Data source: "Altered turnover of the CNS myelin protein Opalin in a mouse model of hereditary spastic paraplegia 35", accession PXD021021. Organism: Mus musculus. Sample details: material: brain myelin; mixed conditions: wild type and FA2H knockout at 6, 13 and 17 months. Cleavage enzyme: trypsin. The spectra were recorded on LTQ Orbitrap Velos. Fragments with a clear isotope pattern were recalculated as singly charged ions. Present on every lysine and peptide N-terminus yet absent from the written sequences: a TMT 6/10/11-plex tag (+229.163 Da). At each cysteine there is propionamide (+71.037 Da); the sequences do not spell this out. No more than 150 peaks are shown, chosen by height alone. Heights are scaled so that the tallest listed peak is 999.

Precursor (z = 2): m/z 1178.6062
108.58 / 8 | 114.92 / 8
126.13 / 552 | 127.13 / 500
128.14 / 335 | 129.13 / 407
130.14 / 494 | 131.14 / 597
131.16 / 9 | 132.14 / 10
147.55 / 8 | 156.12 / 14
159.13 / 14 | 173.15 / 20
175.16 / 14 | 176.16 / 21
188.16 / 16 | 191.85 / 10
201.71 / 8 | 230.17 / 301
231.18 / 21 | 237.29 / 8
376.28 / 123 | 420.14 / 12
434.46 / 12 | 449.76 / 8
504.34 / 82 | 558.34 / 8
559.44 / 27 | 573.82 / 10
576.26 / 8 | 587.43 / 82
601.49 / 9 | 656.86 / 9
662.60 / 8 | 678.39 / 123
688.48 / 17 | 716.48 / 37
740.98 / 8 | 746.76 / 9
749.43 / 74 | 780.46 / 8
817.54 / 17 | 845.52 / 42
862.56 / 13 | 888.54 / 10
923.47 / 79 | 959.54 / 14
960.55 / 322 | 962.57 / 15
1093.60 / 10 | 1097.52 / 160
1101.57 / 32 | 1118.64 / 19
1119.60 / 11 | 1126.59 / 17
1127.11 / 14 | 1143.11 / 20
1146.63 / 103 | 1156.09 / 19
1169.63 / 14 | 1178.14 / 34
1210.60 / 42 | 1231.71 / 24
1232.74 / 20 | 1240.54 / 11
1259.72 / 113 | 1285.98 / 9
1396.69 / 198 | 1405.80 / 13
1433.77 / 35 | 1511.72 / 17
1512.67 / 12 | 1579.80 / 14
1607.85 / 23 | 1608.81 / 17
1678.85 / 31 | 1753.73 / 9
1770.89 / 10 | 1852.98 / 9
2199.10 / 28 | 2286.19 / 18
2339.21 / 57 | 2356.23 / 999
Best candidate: KEEDWICCACQK
Assignment confidence: 0.99
Matched intensity: 89%
Backbone bonds with an ion: 11 of 11
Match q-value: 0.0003
Species: Mus musculus
Stretches of unproven order: none
Marked peaks: {"2356.23": "precursor", "131.14": "reporter ion", "126.13": "reporter ion", "127.13": "reporter ion", "130.14": "reporter ion", "129.13": "reporter ion", "128.14": "reporter ion", "960.55": "b4", "230.17": "cleaved tag", "1396.69": "y8", "1097.52": "y6", "376.28": "y1", "678.39": "y3", "1259.72": "b6", "1146.63": "b5", "587.43": "b1", "504.34": "y2", "923.47": "y5", "749.43": "y4", "1210.60": "y7", "845.52": "b3", "716.48": "b2", "1433.77": "b7", "1678.85": "b9", "559.44": "a1", "1231.71": "a6", "231.18": "cleaved tag isotope", "1118.64": "a5", "1511.72": "y9", "688.48": "a2", "420.14": "CCA internal", "132.14": "reporter ion isotope"}